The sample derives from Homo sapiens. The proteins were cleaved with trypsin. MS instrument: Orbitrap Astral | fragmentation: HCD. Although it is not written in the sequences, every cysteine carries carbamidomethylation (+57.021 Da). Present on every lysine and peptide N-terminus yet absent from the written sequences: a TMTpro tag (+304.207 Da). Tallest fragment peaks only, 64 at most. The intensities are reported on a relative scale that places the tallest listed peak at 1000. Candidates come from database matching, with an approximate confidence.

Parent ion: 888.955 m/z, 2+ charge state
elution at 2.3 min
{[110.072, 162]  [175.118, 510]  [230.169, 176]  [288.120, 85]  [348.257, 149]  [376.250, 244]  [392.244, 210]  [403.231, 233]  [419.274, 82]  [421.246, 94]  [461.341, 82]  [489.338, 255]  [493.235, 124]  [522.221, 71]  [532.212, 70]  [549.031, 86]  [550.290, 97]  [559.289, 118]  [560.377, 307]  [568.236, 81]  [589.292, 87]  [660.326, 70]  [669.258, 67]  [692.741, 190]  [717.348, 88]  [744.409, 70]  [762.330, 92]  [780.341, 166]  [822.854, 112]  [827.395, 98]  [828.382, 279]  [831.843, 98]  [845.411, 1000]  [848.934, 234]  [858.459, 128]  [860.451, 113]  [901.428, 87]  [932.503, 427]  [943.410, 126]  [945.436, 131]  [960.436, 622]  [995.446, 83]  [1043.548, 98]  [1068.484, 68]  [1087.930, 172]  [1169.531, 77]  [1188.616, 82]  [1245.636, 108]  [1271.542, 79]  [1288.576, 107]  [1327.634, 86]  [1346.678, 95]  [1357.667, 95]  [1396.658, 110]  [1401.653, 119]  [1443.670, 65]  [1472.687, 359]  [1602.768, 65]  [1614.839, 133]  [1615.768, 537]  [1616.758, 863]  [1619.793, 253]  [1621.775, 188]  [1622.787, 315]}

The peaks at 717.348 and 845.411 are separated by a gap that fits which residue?
With a residue mass of 128.059, glutamine (Q) matches the gap of 128.063.

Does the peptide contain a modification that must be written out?
No reportable modification.

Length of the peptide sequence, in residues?
Number of residues: 14.

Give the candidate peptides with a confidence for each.
ALAQEDQGAGEVER
Reliability: confident

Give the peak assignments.
y(1) 175.118
a(1) 348.257
b(1) 376.250
y(3) 403.231
a(2) 461.341
b(2) 489.338
b(3) 560.377
y(5) 589.292
y(6) 660.326
y(7) 717.348
y(8)-H2O 827.395
y(8)-NH3 828.382
y(8) 845.411
b(6) 932.503
y(9)-NH3 943.410
y(9) 960.436
b(9) 1188.616
b(10) 1245.636
y(12)-NH3 1271.542
y(12) 1288.576
b(11)-NH3 1357.667
y(13) 1401.653
b(13) 1602.768

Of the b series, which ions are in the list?
b1, b2, b3, b6, b9, b10 and b13.

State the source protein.
Spectrin beta chain, non-erythrocytic 2 (SPTBN2, O15020), residues 1448 to 1461.